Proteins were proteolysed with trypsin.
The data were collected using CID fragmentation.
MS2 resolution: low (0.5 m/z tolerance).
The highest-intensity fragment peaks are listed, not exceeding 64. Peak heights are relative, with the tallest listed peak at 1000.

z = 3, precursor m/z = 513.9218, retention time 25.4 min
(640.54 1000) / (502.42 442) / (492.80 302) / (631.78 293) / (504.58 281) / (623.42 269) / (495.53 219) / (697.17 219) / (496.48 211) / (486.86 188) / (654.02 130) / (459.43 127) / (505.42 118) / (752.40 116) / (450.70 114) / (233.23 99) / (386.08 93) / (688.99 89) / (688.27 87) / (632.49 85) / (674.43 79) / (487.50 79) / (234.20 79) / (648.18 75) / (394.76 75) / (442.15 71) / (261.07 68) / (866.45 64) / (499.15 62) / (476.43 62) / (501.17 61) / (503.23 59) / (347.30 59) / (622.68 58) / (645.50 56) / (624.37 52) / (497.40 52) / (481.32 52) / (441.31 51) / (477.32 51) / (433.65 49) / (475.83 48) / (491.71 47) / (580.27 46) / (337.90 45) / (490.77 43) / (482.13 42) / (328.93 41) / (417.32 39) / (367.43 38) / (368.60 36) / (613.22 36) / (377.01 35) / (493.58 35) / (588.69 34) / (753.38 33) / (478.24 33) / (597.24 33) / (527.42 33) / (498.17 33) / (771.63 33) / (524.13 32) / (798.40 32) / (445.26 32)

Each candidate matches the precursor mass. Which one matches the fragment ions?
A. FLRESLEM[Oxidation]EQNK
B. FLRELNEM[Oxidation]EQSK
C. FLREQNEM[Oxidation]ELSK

Option: C; peptide: FLREQNEM[Oxidation]ELSK. The b and y ions that match come to 5 for A, 9 for B and 19 for C.

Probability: 0.99
Explained peaks: 233.23 -> a(2)+, 261.07 -> b(2)+, 347.30 -> y(3)+, 417.32 -> b(3)+, 476.43 -> y(4)+, 623.42 -> y(5)+, 624.37 -> y(5)+ isotope, 640.54 -> y(10)++, 654.02 -> b(10)++, 674.43 -> b(5)+, 697.17 -> y(11)++, 752.40 -> y(6)+, 753.38 -> y(6)+ isotope, 866.45 -> y(7)+